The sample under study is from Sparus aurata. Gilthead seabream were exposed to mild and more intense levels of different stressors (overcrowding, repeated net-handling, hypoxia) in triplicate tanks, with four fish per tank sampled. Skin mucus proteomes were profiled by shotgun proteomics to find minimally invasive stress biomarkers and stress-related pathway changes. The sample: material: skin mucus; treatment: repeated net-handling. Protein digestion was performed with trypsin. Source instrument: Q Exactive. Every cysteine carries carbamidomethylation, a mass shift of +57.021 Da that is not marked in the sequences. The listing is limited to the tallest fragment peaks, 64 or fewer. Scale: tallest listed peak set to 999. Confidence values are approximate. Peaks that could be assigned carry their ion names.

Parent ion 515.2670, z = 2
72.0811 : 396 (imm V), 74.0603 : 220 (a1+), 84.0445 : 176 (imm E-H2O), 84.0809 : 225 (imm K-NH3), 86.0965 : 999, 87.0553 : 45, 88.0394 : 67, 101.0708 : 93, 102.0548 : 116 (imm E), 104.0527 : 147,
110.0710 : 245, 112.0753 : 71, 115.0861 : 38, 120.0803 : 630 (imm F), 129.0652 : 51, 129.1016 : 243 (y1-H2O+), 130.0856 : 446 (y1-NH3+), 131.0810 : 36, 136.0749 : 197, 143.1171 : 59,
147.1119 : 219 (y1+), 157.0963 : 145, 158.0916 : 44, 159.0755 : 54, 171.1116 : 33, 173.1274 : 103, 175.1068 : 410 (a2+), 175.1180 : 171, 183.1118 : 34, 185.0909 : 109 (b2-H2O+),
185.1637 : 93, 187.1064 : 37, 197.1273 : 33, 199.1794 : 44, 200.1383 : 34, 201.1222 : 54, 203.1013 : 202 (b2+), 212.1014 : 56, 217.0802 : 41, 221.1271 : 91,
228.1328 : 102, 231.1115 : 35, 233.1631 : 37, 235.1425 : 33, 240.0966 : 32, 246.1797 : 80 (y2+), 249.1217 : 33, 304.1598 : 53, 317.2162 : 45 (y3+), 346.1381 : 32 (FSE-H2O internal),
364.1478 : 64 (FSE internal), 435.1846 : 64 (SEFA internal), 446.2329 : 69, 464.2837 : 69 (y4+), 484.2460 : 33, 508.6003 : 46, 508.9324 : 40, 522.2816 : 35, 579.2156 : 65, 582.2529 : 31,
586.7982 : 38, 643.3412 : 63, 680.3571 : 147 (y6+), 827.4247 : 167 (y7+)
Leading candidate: TTFSEFAVK
Match confidence: 0.99
Molecular formula: C48H72N10O15
Backbone bonds with an ion: 6 of 8
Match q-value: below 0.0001
Protein match: Transcription elongation regulator 1 (TCERG1, A0A671VSI0)
Taxon: Sparus aurata
Neutral mass: 1028.519 Da